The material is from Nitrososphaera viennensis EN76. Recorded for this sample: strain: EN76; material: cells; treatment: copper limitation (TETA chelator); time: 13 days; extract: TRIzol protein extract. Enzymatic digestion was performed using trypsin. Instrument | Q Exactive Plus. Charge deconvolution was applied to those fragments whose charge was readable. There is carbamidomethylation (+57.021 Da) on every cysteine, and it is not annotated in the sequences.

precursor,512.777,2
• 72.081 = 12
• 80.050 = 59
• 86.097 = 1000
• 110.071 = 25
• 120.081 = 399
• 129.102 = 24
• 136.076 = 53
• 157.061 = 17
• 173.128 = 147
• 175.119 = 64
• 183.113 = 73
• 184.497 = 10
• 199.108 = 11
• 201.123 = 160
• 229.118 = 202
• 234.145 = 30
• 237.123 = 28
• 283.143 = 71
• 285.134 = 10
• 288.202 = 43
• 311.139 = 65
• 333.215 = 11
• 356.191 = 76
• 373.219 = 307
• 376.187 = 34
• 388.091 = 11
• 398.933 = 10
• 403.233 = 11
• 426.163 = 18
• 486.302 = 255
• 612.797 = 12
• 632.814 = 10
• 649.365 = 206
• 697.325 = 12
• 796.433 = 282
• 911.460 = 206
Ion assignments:
175.119 y(1)+ +R
373.219 y(3)+ +PT
486.302 y(4)+ +I
649.365 y(5)+ +Y
796.433 y(6)+ +F
911.460 y(7)+ +D
229.118 b(2)+ +ID
376.187 b(3)+ +F
356.191 y(3)-NH3+
201.123 a(2)+
199.108 int PT
283.143 int FY-CO
311.139 int FY
426.163 int DFY
86.097 immonium L/I
120.081 immonium F
136.076 immonium Y
Potential peptides:
#1 IDFYIPTR, probability 99%
Modifications: none
Elemental formula: C49H73N11O13
Matched intensity: 86%
Bonds covered: 6 of 7
Species: Nitrososphaera viennensis
Residues the ladder does not order: P6-T7